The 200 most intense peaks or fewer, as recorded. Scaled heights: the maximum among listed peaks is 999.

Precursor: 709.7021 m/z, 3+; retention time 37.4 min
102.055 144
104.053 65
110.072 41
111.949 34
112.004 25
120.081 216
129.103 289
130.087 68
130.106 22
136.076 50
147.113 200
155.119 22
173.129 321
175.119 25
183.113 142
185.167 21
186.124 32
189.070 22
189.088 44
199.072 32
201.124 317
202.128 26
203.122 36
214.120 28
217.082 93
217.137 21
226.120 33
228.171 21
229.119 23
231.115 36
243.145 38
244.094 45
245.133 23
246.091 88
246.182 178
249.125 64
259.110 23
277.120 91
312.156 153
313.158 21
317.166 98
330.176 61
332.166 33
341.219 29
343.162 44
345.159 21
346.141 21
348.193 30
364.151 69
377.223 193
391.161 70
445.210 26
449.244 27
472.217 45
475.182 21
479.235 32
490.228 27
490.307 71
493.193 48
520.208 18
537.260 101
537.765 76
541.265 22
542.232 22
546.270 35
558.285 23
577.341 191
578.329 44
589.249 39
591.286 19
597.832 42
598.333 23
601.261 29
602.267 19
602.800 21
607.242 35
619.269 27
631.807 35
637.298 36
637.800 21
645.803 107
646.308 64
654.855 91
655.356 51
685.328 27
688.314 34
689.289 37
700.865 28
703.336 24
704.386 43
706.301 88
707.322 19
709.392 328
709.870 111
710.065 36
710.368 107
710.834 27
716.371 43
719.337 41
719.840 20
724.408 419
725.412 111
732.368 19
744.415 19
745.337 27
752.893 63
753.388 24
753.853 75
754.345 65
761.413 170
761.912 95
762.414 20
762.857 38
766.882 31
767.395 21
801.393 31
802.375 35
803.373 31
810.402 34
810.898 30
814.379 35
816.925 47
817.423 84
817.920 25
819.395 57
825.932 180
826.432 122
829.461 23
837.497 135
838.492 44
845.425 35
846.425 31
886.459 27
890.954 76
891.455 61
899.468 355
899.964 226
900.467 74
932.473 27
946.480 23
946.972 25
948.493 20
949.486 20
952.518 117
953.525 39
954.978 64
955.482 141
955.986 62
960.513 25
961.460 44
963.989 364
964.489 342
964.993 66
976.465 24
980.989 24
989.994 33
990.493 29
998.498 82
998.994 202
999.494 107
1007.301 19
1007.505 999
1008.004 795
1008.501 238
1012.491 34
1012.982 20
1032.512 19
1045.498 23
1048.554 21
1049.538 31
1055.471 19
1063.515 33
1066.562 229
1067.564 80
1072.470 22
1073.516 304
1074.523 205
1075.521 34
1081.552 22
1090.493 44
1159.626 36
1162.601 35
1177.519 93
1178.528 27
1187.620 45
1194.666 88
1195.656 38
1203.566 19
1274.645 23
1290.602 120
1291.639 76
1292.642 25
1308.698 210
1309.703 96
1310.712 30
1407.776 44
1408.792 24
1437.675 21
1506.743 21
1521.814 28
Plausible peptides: {"ISEFENVNKNDIFSLMVK": "99%"}
PTMs: none; Monoisotopic mass: 2126.0718 Da; Precursor error: +6.0 ppm; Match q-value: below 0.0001; Source protein: Conserved hypothetical archaeal protein (MMP0409, Q6M062); Protein positions: 260-277; Species: Methanococcus maripaludis; Precursor neutral mass: 2126.084 Da
Identified fragments:
147.113 → y1
246.182 → y2
377.223 → y3
490.307 → y4
577.341 → y5
724.408 → y6
837.497 → y7
952.518 → y8
1066.562 → y9
1194.666 → y10
597.832 → y10++
1308.698 → y11
654.855 → y11++
1407.776 → y12
704.386 → y12++
1521.814 → y13
761.413 → y13++
825.932 → y14++
899.468 → y15++
963.989 → y16++
1007.505 → y17++
201.124 → b2
819.395 → b7
1290.602 → b11
645.803 → b11++
129.103 → y1-H2O
130.087 → y1-NH3
228.171 → y2-H2O
1048.554 → y9-H2O
1049.538 → y9-NH3
752.893 → y13-NH3++
816.925 → y14-H2O++
817.423 → y14-NH3++
890.954 → y15-NH3++
954.978 → y16-H2O++
955.482 → y16-NH3++
998.498 → y17-H2O++
998.994 → y17-NH3++
183.113 → b2-H2O
312.156 → b3-H2O
766.882 → b13-H2O++
173.129 → a2
186.124 → internal NV-CO
189.088 → internal SE-CO
199.072 → internal SE-H2O
203.122 → internal MV-CO
214.120 → internal NV
217.082 → internal SE
217.137 → internal LM-CO
229.119 → internal DI
231.115 → internal MV
243.145 → internal NK
244.094 → internal EN
245.133 → internal LM
249.125 → internal EF-CO
259.110 → internal EF-H2O
277.120 → internal EF
332.166 → internal SLM
343.162 → internal ENV
346.141 → internal SEF-H2O
348.193 → internal IFS
364.151 → internal SEF
391.161 → internal FEN
472.217 → internal NKND
479.235 → internal FSLM
490.228 → internal FENV
493.193 → internal SEFE
520.208 → internal EFEN
102.055 → imm(E)
104.053 → imm(M)
120.081 → imm(F)
130.106 → y1-H2O isotope
202.128 → b2 isotope
313.158 → b3-H2O isotope
598.333 → y10++ isotope
646.308 → b11++ isotope
655.356 → y11++ isotope
725.412 → y6 isotope
753.388 → y13-NH3++ isotope
761.912 → y13++ isotope
762.414 → y13++ 2nd isotope
817.920 → y14-NH3++ isotope
826.432 → y14++ isotope
891.455 → y15-NH3++ isotope
899.964 → y15++ isotope
900.467 → y15++ 2nd isotope
953.525 → y8 isotope
955.986 → y16-NH3++ isotope
964.489 → y16++ isotope
964.993 → y16++ 2nd isotope
999.494 → y17-NH3++ isotope
1008.004 → y17++ isotope
1008.501 → y17++ 2nd isotope
1067.564 → y9 isotope
1309.703 → y11 isotope
1310.712 → y11 2nd isotope

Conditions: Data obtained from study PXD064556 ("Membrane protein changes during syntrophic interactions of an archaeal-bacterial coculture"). The study covers Nitratidesulfovibrio vulgaris str. Hildenborough and Methanococcus maripaludis S2. The sample: treatment: monoculture; material: whole cells; medium: CCMA medium, anaerobic, 37 °C; time: stationary phase. The protease used was trypsin. The fragmentation method was HCD, and the measurements were made on Orbitrap Exploris 480.